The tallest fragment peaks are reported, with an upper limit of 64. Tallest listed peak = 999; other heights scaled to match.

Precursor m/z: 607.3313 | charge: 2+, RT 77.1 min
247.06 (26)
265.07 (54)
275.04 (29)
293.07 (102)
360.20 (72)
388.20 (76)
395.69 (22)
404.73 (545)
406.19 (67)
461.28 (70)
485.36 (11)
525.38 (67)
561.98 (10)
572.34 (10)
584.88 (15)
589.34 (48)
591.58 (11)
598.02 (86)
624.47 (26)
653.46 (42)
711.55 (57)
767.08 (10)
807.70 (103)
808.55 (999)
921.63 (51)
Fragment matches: 525.38: y_5; 624.47: y_6 +V; 711.55: y_7 +S; 808.55: y_8 +P; 404.73: y_8²⁺; 921.63: y_9 +I; 461.28: y_9²⁺; 293.07: b_2 +EY; 406.19: b_3 +I; 275.04: b_2-H2O; 388.20: b_3-H2O; 485.36: b_4-H2O; 572.34: b_5-H2O; 265.07: a_2; 598.02: precursor-H2O²⁺
Interpretation: EYIPSVEAGLK[Label:13C(6)15N(2)] [high]
Theoretical neutral mass: 1212.6482 Da
Backbone bonds with an ion: 5 of 10
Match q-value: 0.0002
Protein: Elongation factor G (fusA, A6QEJ9)
Organism: Staphylococcus aureus
Measured neutral mass: 1212.648 Da
Residues whose order the peaks leave open: E1-Y2, E7-K11

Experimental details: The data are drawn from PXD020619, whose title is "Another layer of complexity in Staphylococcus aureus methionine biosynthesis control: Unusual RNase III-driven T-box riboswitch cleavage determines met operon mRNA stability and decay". Sample source (organism): Staphylococcus aureus subsp. aureus str. Newman. The peptides result from digestion with trypsin. Fragmentation: CID. MS2 resolution: low (0.5 m/z tolerance).